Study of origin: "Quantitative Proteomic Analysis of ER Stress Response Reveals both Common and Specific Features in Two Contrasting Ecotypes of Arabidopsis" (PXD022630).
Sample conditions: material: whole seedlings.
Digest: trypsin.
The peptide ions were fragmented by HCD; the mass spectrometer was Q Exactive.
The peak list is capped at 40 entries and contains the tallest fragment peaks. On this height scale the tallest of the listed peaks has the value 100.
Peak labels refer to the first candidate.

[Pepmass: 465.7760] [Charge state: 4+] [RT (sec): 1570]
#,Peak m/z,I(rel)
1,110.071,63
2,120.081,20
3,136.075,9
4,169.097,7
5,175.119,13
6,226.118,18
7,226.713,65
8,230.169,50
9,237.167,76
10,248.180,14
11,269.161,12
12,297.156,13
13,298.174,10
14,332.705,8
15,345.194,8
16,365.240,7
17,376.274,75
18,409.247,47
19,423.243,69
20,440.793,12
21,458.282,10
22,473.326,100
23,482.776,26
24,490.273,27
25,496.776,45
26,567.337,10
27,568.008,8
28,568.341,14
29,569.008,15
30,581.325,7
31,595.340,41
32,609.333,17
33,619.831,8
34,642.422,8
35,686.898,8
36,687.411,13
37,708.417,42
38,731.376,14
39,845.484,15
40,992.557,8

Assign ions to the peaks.
110.071 imm(H)
120.081 imm(F)
169.097 internal PA
226.118 internal PAG
230.169 cleaved tag
237.167 y2²⁺
297.156 internal PAGA
298.174 b3²⁺
345.194 b1
376.274 y1
423.243 b5²⁺
458.282 b2
473.326 y2
496.776 b6²⁺
567.337 a3
595.340 b3
609.333 b9²⁺
708.417 b4
845.484 b5
992.557 b6

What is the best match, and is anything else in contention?
  [+229.1629]-DIHIHFPAGAVPK[+229.1629] [near certain]

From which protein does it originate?
Lon protease homolog 2, peroxisomal (LON2, O64948), residues 767 to 779 (shared; other genes: 2).